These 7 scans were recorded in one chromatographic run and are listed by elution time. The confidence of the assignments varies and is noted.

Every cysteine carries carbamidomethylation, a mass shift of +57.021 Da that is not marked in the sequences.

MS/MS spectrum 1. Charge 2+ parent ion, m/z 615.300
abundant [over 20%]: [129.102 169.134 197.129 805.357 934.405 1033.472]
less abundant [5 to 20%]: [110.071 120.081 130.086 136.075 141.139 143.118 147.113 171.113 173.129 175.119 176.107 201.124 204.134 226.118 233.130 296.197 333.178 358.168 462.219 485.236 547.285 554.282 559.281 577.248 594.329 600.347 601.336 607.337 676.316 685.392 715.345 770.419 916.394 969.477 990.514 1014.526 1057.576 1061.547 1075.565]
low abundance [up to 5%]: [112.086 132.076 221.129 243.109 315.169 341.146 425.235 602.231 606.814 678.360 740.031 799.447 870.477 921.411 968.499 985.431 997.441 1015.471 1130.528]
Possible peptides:
#1 (+26)-VAVEEVDEEGK (0.75)
Fragment ions:
ion	m/z
y1	147.113
y2	204.134
y3	333.178
y4	462.219
y5	577.248
y6	676.316
y7	805.357
y8	934.405
y9	1033.472
b2	197.129
b3	296.197
b4	425.235
b5	554.282
y1-H2O	129.102
y1-NH3	130.086
y3-H2O	315.169
y8-H2O	916.394
y9-H2O	1015.471
a2	169.134
int. AV-CO	143.118
int. AV	171.113

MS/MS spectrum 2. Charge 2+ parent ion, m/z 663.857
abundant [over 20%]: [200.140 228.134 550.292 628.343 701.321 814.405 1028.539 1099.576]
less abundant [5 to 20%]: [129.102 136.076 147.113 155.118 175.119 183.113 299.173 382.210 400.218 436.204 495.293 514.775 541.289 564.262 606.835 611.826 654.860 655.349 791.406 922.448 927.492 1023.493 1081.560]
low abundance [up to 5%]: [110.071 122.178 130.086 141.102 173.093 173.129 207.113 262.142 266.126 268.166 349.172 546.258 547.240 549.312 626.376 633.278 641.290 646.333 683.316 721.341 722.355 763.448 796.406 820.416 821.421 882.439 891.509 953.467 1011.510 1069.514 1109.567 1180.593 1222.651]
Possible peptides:
#1 NIATLLHQSSDK (0.99)
Intensity explained: 76%
Source protein: Myosin-9 (Myh9, Q8VDD5)
Fragment ions:
ion	m/z
y1	147.113
y2	262.142
y3	349.172
y4	436.204
y5	564.262
y6	701.321
y7	814.405
y8	927.492
y9	1028.539
y9^2	514.775
y10	1099.576
y10^2	550.292
y11^2	606.835
b2	228.134
b3	299.173
b4	400.218
b7	763.448
b8	891.509
b11	1180.593
y1-H2O	129.102
y1-NH3	130.086
y5-H2O	546.258
y5-NH3	547.240
y6-H2O	683.316
y7-H2O	796.406
y9-NH3	1011.510
y10-H2O	1081.560
y10-H2O^2	541.289
b4-H2O	382.210
b5-H2O	495.293
a2	200.140
prec-NH3^2	655.349
int. AT	173.093
int. HQ	266.126
imm. H	110.071

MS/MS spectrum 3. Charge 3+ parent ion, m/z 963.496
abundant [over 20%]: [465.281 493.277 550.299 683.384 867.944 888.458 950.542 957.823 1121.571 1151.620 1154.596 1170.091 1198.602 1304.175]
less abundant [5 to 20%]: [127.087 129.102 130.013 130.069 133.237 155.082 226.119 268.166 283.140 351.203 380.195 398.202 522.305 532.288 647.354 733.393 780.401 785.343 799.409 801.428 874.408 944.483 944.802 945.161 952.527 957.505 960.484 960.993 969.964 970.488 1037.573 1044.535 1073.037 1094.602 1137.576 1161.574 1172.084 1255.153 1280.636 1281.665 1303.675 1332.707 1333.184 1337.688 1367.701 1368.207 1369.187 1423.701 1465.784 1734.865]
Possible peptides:
#1 GPAGPIGPPGPAGQPGDKGEGGSPGLP(ox)GIAGPR (0.60)
Fragment ions:
ion	m/z
y7	683.384
y10	950.542
y11	1037.573
y12	1094.602
y13	1151.620
y15	1337.688
y16	1465.784
y16^2	733.393
y19	1734.865
y19^2	867.944
y21^2	960.484
y23^2	1044.535
y24^2	1073.037
y25^2	1121.571
y26^2	1170.091
y27^2	1198.602
y28^2	1255.153
y29^2	1303.675
y30^3	888.458
y31^2	1367.701
y32^3	944.483
b2	155.082
b3	226.119
b4	283.140
b5	380.195
b6	493.277
b7	550.299
b8	647.354
b10	801.428
b14	1154.596
b17	1423.701
b23^2	969.964
y26-NH3^2	1161.574
b7-H2O	532.288
b14-NH3	1137.576
a2	127.087
a6	465.281
a7	522.305
prec-NH3^3	957.823
int. GPI	268.166
int. PGDK	398.202
y21^2 M+1	960.993
y29^2 M+1	1304.175
y31^2 M+1	1368.207

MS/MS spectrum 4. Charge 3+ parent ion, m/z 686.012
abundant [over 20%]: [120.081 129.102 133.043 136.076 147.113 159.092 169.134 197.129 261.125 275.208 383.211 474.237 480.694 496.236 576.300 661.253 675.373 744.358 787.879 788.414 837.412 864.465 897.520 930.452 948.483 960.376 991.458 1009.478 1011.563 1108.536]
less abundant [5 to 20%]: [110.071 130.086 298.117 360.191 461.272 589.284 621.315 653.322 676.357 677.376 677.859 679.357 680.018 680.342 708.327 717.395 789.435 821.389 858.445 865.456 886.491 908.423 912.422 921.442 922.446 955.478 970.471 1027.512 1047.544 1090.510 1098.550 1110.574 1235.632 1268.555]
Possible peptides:
#1 (+26)-VAWVSHDSTVCLVDADKK (0.65)
Fragment ions:
ion	m/z
y1	147.113
y2	275.208
y4	461.272
y5	576.300
y6	675.373
y8	948.483
y9	1047.544
y11	1235.632
y13^2	744.358
y14^2	787.879
y15^2	837.412
y16^2	930.452
b2	197.129
b3	383.211
b7	821.389
b8	908.423
b9	1009.478
b10	1108.536
b11	1268.555
y1-H2O	129.102
y1-NH3	130.086
y16-H2O^2	921.442
b9-H2O	991.458
b9-H2O^2	496.236
a2	169.134
prec-H2O^3	680.018
prec-NH3^3	680.342
int. TVCL	474.237
imm. H	110.071
imm. C(cam)	133.043
imm. W	159.092

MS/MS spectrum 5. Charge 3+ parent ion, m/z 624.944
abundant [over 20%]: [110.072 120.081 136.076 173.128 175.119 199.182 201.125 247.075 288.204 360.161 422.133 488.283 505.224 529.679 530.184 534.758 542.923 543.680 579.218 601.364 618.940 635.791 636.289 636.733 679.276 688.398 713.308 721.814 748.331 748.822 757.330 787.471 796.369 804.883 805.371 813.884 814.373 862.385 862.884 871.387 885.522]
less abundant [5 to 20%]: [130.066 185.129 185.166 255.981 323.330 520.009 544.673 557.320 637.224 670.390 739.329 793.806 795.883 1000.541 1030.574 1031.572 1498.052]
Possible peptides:
#1 MDLAGDSDGWVSLAELR and a calcium ion in place of two protons (+37.947 Da), position not fixed by the fragments (0.90)
Source protein: Reticulocalbin-3 (Rcn3, Q8BH97)
Fragment ions:
ion	m/z
y1	175.119
y2	288.204
y4	488.283
y5	601.364
y6	688.398
y7	787.471
y9	1030.574
y11^2	635.791
y13^2	721.814
y14^2	757.330
y14^3	505.224
y15^2	813.884
y15^3	542.923
y16^2	871.387
b2	247.075
b3	360.161
y6-H2O	670.390
y13-NH3^2	713.308
y14-H2O^2	748.331
y14-NH3^2	748.822
y15-H2O^2	804.883
y15-NH3^2	805.371
y16-H2O^2	862.385
y16-NH3^2	862.884
prec-H2O^3	618.940
int. SL-CO	173.128
int. LA	185.129
int. SL	201.125
y11^2 M+1	636.289
y9 M+1	1031.572

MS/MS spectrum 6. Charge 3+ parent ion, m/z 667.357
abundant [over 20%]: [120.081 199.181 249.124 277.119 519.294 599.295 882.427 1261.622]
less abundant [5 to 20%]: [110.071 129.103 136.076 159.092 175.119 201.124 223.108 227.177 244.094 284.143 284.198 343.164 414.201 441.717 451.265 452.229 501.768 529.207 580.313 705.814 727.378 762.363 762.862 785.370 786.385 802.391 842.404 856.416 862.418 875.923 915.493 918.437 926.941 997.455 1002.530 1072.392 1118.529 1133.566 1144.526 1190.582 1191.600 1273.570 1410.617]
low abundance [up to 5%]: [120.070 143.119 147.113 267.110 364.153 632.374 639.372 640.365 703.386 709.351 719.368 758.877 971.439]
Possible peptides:
#1 IIGLDQVAGMSET(-h2o)ALPGAFK (0.50)
#2 IIGLDQVAGMS(-h2o)ETALPGAFK (0.20)
#3 IIGLDQVAGMSE(-h2o)TALPGAFK (0.20)
Source protein: Myosin-9 (Myh9, Q8VDD5)
Fragment ions (first sequence):
ion	m/z
y1	147.113
y5	519.294
y6	632.374
y9	915.493
y10	1002.530
y10^2	501.768
y11	1133.566
y12	1190.582
y13	1261.622
y16^2	802.391
b2	227.177
b3	284.198
b6	640.365
y1-H2O	129.103
a2	199.181
int. DQV	343.164
int. GLDQ	414.201
imm. F	120.081

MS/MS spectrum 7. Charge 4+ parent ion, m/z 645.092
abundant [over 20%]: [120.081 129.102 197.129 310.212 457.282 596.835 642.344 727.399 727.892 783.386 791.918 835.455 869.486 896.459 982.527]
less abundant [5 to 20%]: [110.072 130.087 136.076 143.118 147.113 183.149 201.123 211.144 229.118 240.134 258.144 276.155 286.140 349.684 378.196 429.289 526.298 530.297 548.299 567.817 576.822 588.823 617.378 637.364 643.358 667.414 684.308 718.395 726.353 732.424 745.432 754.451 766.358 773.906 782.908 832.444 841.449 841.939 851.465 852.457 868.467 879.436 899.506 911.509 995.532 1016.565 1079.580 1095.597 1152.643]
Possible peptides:
#1 VIHDNFGIVEGLMTT(-h2o)VHAITATQK (0.80)
#2 VIHDNFGIVEGLMT(-h2o)TVHAITATQK (0.10)
Fragment ions (first sequence):
ion	m/z
y1	147.113
y5	548.299
y7	732.424
y8	869.486
y10^2	526.298
y11	1152.643
y11^2	576.822
y12^2	642.344
y14^2	727.399
y15^2	791.918
y16^2	841.449
b6	726.353
b7	783.386
b8	896.459
b9	995.532
y1-H2O	129.102
y1-NH3	130.087
y2-NH3	258.144
y5-H2O	530.297
y8-H2O	851.465
y8-NH3	852.457
y11-H2O^2	567.817
y14-H2O^2	718.395
y15-H2O^2	782.908
y16-H2O^2	832.444
b7-NH3	766.358
b8-NH3	879.436
a8	868.467
int. VE-CO	201.123
int. VE	229.118
int. VEG	286.140
imm. H	110.072
imm. F	120.081

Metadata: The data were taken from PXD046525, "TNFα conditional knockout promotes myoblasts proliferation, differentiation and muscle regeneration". Organism: Mus musculus. The study asks how loss of TNFα in muscle affects myoblast differentiation and which proteins in the TNFα pathway change. Primary myoblasts from floxed control and TNFα conditional knockout mice were differentiated for 2 days, and their nuclear and cytoplasmic proteins were profiled separately. Experimental condition: material: primary myoblasts; genotype: floxed control (Tnf flox); time: 2 days differentiation; extract: nuclear protein fraction. The digesting enzyme was trypsin. These are HCD spectra acquired on Orbitrap Exploris 480.